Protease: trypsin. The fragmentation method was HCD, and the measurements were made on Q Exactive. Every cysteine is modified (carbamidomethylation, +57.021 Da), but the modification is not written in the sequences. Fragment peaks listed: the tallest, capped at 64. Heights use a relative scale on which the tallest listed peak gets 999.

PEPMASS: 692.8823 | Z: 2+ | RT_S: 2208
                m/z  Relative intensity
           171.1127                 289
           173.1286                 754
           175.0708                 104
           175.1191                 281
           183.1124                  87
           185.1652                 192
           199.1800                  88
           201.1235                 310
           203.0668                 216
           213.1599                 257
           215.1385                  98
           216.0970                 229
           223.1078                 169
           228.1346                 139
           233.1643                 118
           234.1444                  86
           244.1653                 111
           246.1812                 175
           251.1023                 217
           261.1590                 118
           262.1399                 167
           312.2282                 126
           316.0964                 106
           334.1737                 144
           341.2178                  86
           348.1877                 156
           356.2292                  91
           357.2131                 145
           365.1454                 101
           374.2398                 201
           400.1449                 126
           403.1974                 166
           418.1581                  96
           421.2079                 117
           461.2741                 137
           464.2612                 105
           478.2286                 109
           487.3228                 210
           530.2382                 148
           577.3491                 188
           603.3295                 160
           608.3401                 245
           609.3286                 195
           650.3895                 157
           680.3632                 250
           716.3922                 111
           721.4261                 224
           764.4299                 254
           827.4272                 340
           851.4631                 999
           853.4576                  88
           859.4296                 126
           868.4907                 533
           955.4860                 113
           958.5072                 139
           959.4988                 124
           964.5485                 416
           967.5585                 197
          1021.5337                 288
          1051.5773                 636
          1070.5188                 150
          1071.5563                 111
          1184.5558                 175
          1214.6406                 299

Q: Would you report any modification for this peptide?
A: No reportable modification.

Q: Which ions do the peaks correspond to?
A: 851.4631 y7, 1051.5773 y9, 964.5485 y8, 1214.6406 y10, 171.1127 b2, 764.4299 y6, 487.3228 y4, 374.2398 y3, 246.1812 y2, 403.1974 b4-H2O, 650.3895 y5, 357.2131 y3-NH3, 334.1737 b3, 421.2079 b4, 478.2286 int(LSNY), 365.1454 int(SNY), 356.2292 y3-H2O, 341.2178 int(LQV)

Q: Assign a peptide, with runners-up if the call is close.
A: GIYSLSNYLQVK
Estimated confidence: strong, 90%
Another precursor seems to contribute: SDSQVFLFLNSK [z=2] - 203.0668 b2, 234.1444 y2, 348.1877 y3, 418.1581 b4, 461.2741 y4, 608.3401 y5, 721.4261 y6, 868.4907 y7, 967.5585 y8